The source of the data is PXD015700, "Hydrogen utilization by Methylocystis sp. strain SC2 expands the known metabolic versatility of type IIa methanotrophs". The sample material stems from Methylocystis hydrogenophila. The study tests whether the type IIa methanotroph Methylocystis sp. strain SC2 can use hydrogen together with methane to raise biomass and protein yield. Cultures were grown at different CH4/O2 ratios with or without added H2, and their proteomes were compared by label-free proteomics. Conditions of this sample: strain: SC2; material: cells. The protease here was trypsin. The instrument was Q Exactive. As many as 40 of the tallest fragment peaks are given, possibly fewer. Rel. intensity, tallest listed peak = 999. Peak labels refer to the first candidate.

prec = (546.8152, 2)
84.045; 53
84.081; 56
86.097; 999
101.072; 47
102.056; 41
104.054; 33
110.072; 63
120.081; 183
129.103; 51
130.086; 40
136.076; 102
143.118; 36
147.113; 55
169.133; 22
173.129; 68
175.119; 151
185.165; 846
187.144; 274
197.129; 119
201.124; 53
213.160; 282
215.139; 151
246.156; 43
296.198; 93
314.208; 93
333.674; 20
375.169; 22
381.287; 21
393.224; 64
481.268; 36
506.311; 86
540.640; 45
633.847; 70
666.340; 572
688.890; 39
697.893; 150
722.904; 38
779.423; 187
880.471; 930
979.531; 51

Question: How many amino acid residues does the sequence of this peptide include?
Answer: Length: 9 residues.

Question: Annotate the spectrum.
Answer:
175.119  y1 +R
246.156  y2 +A
393.224  y3 +F
506.311  y4 +I
666.340  y5 +C[+57.0215]
333.674  y5++
779.423  y6 +I
880.471  y7 +T
979.531  y8 +V
213.160  b2 +LV
314.208  b3 +T
481.268  y8-H2O++
296.198  b3-H2O
185.165  a2
173.129  int(VT-CO)
187.144  int(TI-CO)
197.129  int(TI-H2O)
201.124  int(VT)
215.139  int(TI)
375.169  int(TIC[+57.0215])
86.097  Imm-L/I
120.081  Imm-F

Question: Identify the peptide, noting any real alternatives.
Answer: LVTIC[+57.0215]IFAR, probability 99%